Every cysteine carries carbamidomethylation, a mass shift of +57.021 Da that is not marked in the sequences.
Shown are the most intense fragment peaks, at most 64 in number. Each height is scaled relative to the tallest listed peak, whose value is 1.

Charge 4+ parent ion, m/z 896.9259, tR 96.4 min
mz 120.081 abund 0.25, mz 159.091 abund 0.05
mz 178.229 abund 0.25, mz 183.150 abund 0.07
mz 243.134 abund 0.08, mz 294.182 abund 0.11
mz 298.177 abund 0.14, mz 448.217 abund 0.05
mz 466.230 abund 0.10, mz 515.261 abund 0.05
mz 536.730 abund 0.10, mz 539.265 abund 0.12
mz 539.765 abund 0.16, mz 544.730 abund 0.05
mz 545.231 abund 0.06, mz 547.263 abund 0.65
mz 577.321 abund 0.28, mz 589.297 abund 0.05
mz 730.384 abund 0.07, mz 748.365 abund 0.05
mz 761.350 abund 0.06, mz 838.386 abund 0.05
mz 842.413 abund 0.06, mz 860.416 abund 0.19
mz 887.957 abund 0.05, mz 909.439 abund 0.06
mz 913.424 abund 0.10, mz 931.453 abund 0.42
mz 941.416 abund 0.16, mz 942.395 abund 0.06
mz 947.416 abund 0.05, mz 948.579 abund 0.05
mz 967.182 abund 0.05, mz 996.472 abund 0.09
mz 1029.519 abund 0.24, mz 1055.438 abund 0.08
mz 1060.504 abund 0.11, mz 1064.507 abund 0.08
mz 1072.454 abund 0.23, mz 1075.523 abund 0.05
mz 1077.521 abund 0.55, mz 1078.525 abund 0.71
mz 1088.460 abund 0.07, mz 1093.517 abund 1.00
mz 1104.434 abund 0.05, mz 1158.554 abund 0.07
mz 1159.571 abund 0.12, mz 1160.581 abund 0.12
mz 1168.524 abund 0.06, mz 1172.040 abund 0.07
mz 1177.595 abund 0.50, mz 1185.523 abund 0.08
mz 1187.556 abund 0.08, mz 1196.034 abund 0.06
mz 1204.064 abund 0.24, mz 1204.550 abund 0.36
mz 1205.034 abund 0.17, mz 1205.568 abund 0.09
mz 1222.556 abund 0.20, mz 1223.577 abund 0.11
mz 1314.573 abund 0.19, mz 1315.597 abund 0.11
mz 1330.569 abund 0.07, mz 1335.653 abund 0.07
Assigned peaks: none
Best hit: unassigned

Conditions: Digest: trypsin. The measurements used Orbitrap Fusion Lumos as the mass spectrometer and HCD for fragmentation.